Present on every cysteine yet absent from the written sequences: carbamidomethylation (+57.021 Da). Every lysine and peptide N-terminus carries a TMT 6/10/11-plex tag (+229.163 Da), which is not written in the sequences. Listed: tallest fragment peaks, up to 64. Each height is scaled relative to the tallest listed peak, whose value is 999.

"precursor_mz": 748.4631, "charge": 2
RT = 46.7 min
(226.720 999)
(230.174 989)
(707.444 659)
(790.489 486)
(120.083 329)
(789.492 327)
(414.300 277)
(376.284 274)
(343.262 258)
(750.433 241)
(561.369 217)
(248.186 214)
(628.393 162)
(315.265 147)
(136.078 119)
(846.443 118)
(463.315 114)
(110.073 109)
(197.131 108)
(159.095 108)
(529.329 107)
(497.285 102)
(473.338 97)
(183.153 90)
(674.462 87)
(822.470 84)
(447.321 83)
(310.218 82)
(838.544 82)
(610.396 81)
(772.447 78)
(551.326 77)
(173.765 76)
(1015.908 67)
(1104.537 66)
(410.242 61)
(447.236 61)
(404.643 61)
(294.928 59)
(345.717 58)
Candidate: LAFIDPFSK
Match confidence: firm, 99%
Alternatives: -
PTMs: only the fixed ones | Molecular formula: C67[13C]8H116N12[15N]2O17 | Calculated monoisotopic mass: 1494.8852 Da | Explained intensity: 51% | Cleavages seen: 8 of 8 | Order taken from the database: none
Ions assigned:
mz,ion
376.28,y1
463.32,y2
610.40,y3
707.44,y4
822.47,y5
343.26,b1
414.30,b2
561.37,b3
674.46,b4
789.49,b5
345.72,y4-NH3^2+
315.27,a1
447.24,internal AFID
120.08,F immonium
230.17,intact tag

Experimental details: The sample was taken from Arabidopsis thaliana. Sample conditions: material: whole seedlings. Cleavage enzyme: trypsin. The fragmentation method was HCD, and the measurements were made on Q Exactive.